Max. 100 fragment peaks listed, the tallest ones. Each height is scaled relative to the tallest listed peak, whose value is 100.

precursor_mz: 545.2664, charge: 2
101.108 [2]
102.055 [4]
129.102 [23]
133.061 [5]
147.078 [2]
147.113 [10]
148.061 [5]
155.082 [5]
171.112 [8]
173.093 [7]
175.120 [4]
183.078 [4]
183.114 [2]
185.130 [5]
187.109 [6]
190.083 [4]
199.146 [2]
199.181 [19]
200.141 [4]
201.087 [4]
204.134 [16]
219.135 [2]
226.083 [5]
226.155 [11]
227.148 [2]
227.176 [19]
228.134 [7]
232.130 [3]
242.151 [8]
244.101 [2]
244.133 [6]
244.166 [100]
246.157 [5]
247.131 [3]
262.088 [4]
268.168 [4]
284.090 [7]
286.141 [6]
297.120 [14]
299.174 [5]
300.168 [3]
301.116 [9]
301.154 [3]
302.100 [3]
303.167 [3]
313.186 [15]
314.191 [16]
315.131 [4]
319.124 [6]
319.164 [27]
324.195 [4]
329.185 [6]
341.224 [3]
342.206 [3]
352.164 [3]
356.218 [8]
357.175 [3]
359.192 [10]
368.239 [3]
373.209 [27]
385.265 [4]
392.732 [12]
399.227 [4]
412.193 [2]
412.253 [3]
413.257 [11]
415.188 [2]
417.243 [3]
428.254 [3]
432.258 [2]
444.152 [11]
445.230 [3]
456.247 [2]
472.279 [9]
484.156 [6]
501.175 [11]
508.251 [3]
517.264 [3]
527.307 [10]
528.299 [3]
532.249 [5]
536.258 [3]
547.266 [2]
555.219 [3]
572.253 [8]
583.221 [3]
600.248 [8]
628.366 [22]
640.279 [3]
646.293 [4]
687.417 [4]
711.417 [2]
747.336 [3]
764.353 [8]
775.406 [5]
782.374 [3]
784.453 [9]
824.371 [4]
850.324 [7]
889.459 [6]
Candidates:
#1 EANM[+15.9949]GVLDPK, probability 99%
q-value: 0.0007 | From protein: Carbon monoxide dehydrogenase (SAMN02745219_00981, A0A1M6DNC7) | Protein positions: 266-275 | Measured neutral mass: 1088.518 Da | Stretches of unproven order: E1-A2, G5-V6
Ion assignments: 147.113 -> y1 +K, 244.166 -> y2 +P, 359.192 -> y3 +D, 472.279 -> y4 +L, 628.366 -> y6 +GV, 775.406 -> y7 +M[+15.9949], 889.459 -> y8 +N, 445.230 -> y8^2+, 201.087 -> b2 +EA, 315.131 -> b3 +N, 129.102 -> y1-18, 226.155 -> y2-18, 183.078 -> b2-18, 297.120 -> b3-18, 444.152 -> b4-18, 501.175 -> b5-18, 600.248 -> b6-18, 782.374 -> b8-64, 102.055 -> a1, 173.093 -> a2, 536.258 -> p-18^2+, 101.108 -> imm(K)

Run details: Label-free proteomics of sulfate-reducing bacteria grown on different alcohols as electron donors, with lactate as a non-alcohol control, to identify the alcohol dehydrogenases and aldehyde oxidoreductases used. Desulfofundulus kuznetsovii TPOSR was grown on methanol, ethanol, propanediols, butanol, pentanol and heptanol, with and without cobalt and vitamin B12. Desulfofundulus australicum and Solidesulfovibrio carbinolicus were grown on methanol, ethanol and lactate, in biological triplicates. Conditions of this sample: organism: Desulfofundulus kuznetsovii; strain: TPOSR; material: cells; genotype: wild type; treatment: electron donor: butanol; dose: 5 mM; medium: sulfate basal medium with cobalt and vitamin B12; time: mid-exponential phase; setting: 55 °C. Digestion: trypsin. Instrument = Orbitrap Exploris 480; fragmentation = HCD.